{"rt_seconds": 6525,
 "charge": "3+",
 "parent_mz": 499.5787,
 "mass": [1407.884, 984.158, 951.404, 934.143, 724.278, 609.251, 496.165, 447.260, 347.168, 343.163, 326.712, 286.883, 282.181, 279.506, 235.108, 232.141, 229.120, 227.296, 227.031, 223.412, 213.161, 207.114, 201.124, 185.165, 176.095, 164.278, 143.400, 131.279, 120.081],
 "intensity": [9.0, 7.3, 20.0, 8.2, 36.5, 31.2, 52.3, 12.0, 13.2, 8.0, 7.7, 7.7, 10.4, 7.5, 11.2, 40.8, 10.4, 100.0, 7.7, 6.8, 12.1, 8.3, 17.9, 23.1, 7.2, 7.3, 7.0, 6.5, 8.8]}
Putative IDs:
1) IVSFVGGIDLC(mmts)DGR - toss-up, 50%
2) IVSFVGGLDLC(mmts)DGR - toss-up, 50%
These differ only by I and L, which have the same mass.
Labelled peaks under the best match:
m/z 232.141: y2
m/z 347.168: y3
m/z 496.165: y4
m/z 609.251: y5
m/z 724.278: y6
m/z 951.404: y9
m/z 213.161: b2
m/z 447.260: b4
m/z 282.181: b3-H2O
m/z 185.165: a2
m/z 201.124: int ID-CO
m/z 207.114: int SF-CO
m/z 229.120: int ID
m/z 235.108: int SF
m/z 343.163: int GGID
m/z 120.081: imm. F

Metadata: Organism of origin: Arabidopsis thaliana. Experimental condition: strain: Col-0; material: seedlings, 7-day-old; extract: streptavidin pull-down of biotinylated proteins, on-bead trypsin digest. Proteins were proteolysed with trypsin. Peptides were fragmented with HCD and the spectra were recorded on Orbitrap Exploris 480.